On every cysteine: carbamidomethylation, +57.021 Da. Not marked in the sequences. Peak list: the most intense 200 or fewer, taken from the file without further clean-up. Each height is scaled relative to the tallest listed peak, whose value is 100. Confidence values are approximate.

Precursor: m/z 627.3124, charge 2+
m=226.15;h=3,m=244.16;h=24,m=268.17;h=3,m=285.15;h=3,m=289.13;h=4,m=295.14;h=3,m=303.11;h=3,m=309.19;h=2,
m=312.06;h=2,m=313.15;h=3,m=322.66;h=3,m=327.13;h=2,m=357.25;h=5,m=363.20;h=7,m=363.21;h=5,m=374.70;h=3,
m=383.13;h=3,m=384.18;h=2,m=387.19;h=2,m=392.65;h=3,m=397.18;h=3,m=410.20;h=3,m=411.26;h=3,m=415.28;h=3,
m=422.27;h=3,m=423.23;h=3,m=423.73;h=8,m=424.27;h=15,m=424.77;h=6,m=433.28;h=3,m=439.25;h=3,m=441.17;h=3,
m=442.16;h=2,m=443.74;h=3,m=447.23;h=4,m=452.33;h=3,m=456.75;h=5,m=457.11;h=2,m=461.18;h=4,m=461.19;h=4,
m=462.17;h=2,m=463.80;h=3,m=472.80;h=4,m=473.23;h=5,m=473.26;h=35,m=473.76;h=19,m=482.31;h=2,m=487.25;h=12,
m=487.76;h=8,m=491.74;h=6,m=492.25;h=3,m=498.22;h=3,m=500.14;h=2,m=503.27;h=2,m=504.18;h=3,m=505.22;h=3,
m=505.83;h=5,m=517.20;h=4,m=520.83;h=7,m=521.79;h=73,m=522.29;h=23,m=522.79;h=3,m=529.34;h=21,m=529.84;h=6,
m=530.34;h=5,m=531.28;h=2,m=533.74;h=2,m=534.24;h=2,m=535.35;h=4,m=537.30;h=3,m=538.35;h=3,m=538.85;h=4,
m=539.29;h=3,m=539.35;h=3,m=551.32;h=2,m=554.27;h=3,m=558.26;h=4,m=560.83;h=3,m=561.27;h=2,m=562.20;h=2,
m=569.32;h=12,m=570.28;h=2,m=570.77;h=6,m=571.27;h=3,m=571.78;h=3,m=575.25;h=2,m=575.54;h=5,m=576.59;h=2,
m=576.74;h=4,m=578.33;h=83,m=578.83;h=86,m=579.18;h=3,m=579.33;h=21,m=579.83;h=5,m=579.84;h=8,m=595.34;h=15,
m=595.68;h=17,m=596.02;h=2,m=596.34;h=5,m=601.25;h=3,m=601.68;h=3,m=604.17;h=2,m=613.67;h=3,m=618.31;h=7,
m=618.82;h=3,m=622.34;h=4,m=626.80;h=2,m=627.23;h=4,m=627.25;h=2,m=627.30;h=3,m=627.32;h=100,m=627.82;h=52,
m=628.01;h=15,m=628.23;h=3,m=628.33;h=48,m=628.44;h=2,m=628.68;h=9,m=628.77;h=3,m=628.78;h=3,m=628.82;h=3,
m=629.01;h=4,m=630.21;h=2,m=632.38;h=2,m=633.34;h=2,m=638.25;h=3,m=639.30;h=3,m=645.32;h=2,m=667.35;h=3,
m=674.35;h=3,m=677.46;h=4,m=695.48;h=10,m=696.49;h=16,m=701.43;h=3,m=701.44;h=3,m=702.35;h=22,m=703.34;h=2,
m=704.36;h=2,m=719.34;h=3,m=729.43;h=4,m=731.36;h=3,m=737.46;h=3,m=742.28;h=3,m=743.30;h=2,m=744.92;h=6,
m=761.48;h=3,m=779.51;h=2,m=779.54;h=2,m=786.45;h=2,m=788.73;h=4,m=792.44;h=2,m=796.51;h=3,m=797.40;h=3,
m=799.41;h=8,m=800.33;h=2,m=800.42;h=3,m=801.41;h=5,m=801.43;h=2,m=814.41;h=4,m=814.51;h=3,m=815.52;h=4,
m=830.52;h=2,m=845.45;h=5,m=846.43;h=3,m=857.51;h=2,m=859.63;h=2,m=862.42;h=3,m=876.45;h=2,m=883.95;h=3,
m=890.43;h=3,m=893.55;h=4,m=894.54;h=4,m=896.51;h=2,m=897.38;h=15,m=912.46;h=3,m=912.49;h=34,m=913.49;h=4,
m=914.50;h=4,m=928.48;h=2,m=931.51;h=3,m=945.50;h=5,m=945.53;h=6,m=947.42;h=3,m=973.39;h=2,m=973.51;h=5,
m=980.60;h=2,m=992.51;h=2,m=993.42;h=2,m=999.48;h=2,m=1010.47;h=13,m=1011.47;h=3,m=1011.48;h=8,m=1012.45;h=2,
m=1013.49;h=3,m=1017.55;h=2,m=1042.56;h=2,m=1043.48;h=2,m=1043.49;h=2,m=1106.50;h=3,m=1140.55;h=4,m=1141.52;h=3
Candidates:
- IPS[Phospho]T[Phospho]PKLIPK | 99%
Chemical formula: C52H94N12O19P2
Monoisotopic mass: 1252.6233 Da
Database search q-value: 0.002
Protein match: Echinoderm microtubule-associated protein-like 4 (EML4, Q9HC35)
Protein positions: 198-207
Protein's organism: Homo sapiens
Order not fixed by the main ion series: S3-T4, P5-K6
Peak assignments: 627.32 precursor++, 578.83 precursor-H3PO4++ isotope, 578.33 precursor-H3PO4++, 521.79 y9-H3PO4++, 627.82 precursor++ isotope, 473.26 y8-H3PO4++, 912.49 b8-H3PO4, 244.16 y2, 522.29 y9-H3PO4++ isotope, 579.33 precursor-H3PO4++ 2nd isotope, 473.76 y8-H3PO4++ isotope, 897.38 b7, 1010.47 b8, 695.48 y6, 799.41 b7-H3PO4, 618.31 precursor-H2O++, 570.77 y9++, 357.25 y3, 456.75 b8-H3PO4++, 945.50 y8-H3PO4, 579.83 precursor-H3PO4++ 3rd isotope, 1140.55 y9, 913.49 b8-H3PO4 isotope, 914.50 b8-H3PO4 2nd isotope, 461.18 b4-H3PO4, 571.78 y9++ 2nd isotope, 1011.47 b8 isotope, 522.79 y9-H3PO4++ 2nd isotope, 554.27 b9++, 226.15 y2-H2O, 571.27 y9++ isotope, 800.42 b7-H3PO4 isotope, 392.65 b6++, 801.43 b7-H3PO4 2nd isotope, 1043.49 y8, 1042.56 y9-H3PO4

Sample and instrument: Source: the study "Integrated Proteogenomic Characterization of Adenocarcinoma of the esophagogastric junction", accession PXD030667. organism=Homo sapiens. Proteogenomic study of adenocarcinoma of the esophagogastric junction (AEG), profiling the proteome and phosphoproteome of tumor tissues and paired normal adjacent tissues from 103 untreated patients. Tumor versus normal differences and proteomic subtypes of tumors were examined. Cleavage enzyme: trypsin. Spectrometer: autoflex.